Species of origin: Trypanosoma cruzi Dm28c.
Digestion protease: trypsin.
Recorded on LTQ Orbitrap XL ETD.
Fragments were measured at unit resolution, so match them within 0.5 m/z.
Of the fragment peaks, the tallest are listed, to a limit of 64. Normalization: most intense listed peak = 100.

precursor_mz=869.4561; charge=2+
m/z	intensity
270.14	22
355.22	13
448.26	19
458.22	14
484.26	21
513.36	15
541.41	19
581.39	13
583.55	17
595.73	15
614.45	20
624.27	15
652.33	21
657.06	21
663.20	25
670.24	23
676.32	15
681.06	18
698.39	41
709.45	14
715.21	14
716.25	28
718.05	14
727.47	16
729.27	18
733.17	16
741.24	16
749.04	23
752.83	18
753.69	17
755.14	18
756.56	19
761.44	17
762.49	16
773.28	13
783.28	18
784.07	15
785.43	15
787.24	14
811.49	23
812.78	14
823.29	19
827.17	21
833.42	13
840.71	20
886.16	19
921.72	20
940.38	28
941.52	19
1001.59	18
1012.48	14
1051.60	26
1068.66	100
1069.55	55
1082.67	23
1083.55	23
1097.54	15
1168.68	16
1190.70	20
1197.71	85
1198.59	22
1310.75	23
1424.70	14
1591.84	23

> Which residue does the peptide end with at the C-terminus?
Residue: lysine (K).

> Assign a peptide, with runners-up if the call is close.
ADGALLEGAELQFYLK - 0.99

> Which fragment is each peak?
  513.36 a6
  541.41 b6
  652.33 b7-H2O
  670.24 b7
  698.39 y5
  709.45 b8-H2O
  727.47 b8
  811.49 y6
  1051.60 y9-NH3
  1068.66 y9
  1069.55 y9 isotope
  1168.68 b12
  1197.71 y10
  1198.59 y10 isotope
  1310.75 y11
  1591.84 b15